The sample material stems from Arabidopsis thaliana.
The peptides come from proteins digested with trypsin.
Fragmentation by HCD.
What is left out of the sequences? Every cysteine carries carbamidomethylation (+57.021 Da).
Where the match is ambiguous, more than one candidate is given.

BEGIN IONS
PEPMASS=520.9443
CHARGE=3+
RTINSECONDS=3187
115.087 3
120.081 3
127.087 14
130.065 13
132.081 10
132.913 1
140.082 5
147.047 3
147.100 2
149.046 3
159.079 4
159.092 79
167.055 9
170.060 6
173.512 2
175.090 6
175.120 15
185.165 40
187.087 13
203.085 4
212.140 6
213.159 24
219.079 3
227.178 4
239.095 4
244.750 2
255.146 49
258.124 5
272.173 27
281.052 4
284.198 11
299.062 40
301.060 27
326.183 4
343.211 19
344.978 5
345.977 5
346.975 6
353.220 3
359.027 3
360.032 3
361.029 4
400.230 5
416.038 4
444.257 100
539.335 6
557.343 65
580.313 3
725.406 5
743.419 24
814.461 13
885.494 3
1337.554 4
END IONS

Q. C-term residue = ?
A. It is arginine (R).

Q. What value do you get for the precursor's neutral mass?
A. M = (m/z − 1.00728) × 3 = 1559.811 Da.

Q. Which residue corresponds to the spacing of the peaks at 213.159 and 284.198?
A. The gap amounts to 71.039; the matching residue is alanine (A) at residue mass 71.037.

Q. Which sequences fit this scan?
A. IVAMSSSAAWLTAPR (almost certain)

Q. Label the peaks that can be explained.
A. y1 = 175.12; y2 = 272.17; y3 = 343.21; y4 = 444.26; y5 = 557.34; y6 = 743.42; y7 = 814.46; y8 = 885.49; b2 = 213.16; b3 = 284.20; y2-NH3 = 255.15; y3-NH3 = 326.18; y5-H2O = 539.34; y6-H2O = 725.41; a2 = 185.17; internal-SA = 159.08; internal-AM-CO = 175.09; internal-AM = 203.09; internal-MS = 219.08; internal-AW = 258.12; immonium W = 159.09

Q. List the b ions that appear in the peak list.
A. b2 and b3.

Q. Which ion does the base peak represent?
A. The ion observed at m/z 444.257 is y4. It represents the last 4 residues (TAPR), charge 1+.